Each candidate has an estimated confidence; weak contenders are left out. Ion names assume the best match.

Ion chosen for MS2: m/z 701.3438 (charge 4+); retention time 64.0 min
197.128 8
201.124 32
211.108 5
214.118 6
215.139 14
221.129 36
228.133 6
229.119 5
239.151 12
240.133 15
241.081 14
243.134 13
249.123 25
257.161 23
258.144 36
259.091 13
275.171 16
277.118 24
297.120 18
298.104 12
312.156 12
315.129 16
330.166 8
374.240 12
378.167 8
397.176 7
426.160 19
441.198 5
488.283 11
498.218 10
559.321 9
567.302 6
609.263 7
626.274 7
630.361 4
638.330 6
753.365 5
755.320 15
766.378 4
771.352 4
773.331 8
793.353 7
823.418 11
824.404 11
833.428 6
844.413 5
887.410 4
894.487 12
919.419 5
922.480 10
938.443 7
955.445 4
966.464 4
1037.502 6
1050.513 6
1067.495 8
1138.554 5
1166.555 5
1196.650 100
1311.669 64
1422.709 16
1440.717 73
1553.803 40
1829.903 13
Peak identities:
b2 201.124
internal-EV-H2O 211.108
internal-NV 214.118
internal-LE-CO 215.139
internal-TF-CO 221.129
internal-VQ 228.133
internal-EV 229.119
internal-EE-H2O 241.081
internal-LE 243.134
internal-TF 249.123
y2-H2O 257.161
y2-NH3 258.144
internal-EE 259.091
y2 275.171
internal-FE 277.118
internal-EGQ-H2O 297.120
b3-H2O 312.156
internal-EGQ 315.129
b3 330.166
y3 374.240
internal-TFE 378.167
b4-H2O 441.198
y4 488.283
b5-H2O 498.218
y5 559.321
b6-H2O 626.274
y6 630.361
b7-H2O 755.320
b7 773.331
b9-H2O 955.445
y12 1196.650
y13 1311.669
y14-H2O 1422.709
y14 1440.717
y15 1553.803
y17 1829.903
Top hit: SLEEGQEVTFEIEDGARGPQAANVQK
ID confidence: secure, 99%
Alternative assignments: none in contention
Modifications: none | Chemical formula: C118H188N34O45 | Error: -0.2 ppm | Share of listed intensity explained: 77% | Bonds covered: 13 of 25 | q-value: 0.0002

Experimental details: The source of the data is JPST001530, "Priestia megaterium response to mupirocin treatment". Species sampled: Priestia megaterium NBRC 15308 = ATCC 14581. Experimental condition: strain: NBRC 15308 (ATCC 14581). The protease used was trypsin. The data come from Q Exactive.